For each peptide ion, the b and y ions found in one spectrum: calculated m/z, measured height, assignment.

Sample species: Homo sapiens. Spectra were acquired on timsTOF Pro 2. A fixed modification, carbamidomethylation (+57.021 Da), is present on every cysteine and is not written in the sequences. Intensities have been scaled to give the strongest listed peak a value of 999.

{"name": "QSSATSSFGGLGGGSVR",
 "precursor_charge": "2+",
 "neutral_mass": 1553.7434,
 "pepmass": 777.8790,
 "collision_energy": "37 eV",
 "Mz": [702.389,475.215,759.411,303.130,1080.543,532.284,649.279,475.262,418.241,645.368,374.167,1426.692,1181.591,906.479,993.511,1252.628,1339.660],
 "intensity": [999,959,868,618,579,565,408,381,368,355,342,315,302,289,289,158,145],
 "annotation": ["y8+","b5+","y9+","b3+","y12+","y6+","b7+","y5+","y4+","y7+","b4+","y16+","y13+","y10+","y11+","y14+","y15+"]}

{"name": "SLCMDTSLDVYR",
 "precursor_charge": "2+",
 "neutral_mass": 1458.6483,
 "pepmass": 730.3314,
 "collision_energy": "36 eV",
 "Mz": [361.154,1099.509,752.394,968.468,437.251,853.441,338.182,665.362,552.278,1259.539,708.269,1023.412],
 "intensity": [999,933,880,749,736,605,539,526,447,447,329,315],
 "annotation": ["b3+","y9+","y6+","y8+","y3+","y7+","y2+","y5+","y4+","y10+","b6+","b9+"]}

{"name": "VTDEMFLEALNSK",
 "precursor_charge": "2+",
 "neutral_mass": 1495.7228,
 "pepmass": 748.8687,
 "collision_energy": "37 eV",
 "Mz": [661.352,461.272,1296.614,445.193,576.233,1052.544,316.150,836.386,774.436,723.302,921.504,348.188,1036.466,532.309,1397.662,1181.587],
 "intensity": [999,644,555,488,422,407,377,348,259,229,229,207,207,89,81,74],
 "annotation": ["y6+","y4+","y11+","b4+","b5+","y9+","b3+","b7+","y7+","b6+","y8+","y3+","b9+","y5+","y12+","y10+"]}

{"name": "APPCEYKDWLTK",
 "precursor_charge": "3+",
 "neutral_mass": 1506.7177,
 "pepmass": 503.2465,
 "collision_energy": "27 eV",
 "Mz": [670.321,718.848,662.351,953.509,361.245,555.223,547.324,1242.582,248.160,395.727,621.795,1082.552],
 "intensity": [999,373,313,313,300,293,173,173,166,166,73,73],
 "annotation": ["y10++","y11++","y5+","y7+","y3+","b5+","y4+","y9+","y2+","y6++","y9++","y8+"]}

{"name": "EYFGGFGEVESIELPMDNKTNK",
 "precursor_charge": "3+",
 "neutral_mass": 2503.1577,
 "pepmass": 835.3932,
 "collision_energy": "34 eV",
 "Mz": [1004.488,902.443,474.234,873.933,530.776,1106.533,293.113,604.341,1032.999,947.461,701.293,1188.065,1122.512,497.203,1189.588,425.708,440.182,986.425,759.877,719.368,1617.815,1060.546,975.977,362.203,554.225,809.411,1389.704],
 "intensity": [999,668,580,463,455,433,404,404,404,309,294,294,287,242,235,198,176,176,162,147,118,95,81,73,73,73,73],
 "annotation": ["y18++","y16++","y8++","y15++","y9++","y20++","b2+","y5+","y19++","y8+","b6+","y21++","b20++","b4+","y10+","y7++","b3+","b9+","y13++","y6+","y14+","y9+","y17++","y3+","b5+","y14++","y12+"]}

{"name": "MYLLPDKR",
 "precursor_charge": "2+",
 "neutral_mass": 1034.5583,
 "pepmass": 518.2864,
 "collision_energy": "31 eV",
 "Mz": [741.462,295.111,628.378,515.294,303.214,904.525],
 "intensity": [999,666,623,601,494,247],
 "annotation": ["y6+","b2+","y5+","y4+","y2+","y7+"]}

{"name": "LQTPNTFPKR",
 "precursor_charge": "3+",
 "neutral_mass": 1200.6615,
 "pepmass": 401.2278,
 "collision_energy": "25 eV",
 "Mz": [430.243,648.383,762.426,400.267,859.478,480.767,554.293,303.214,547.335],
 "intensity": [999,899,590,509,454,318,272,100,100],
 "annotation": ["y7++","y5+","y6+","y3+","y7+","y8++","b5+","y2+","y4+"]}

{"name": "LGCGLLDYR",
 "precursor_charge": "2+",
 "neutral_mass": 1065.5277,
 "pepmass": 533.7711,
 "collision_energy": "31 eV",
 "Mz": [338.182,953.451,331.143,736.399,501.249,566.293,896.429,453.209,679.377,388.165],
 "intensity": [999,653,500,378,307,243,179,160,147,70],
 "annotation": ["y2+","y8+","b3+","y6+","b5+","y4+","y7+","y3+","y5+","b4+"]}

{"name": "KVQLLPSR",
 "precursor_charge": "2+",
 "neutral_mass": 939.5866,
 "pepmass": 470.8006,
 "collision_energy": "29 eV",
 "Mz": [713.430,585.372,812.499,582.397,472.288,356.229,469.313,359.204],
 "intensity": [999,590,456,444,415,240,181,164],
 "annotation": ["y6+","y5+","y7+","b5+","y4+","b3+","b4+","y3+"]}

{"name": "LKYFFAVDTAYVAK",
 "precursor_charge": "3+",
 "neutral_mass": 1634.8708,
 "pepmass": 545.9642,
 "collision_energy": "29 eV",
 "Mz": [218.150,866.462,317.218,405.250,552.318,767.393,551.319,770.424,699.386],
 "intensity": [999,999,777,507,476,365,238,190,159],
 "annotation": ["y2+","y8+","y3+","b3+","b4+","y7+","y5+","b6+","b5+"]}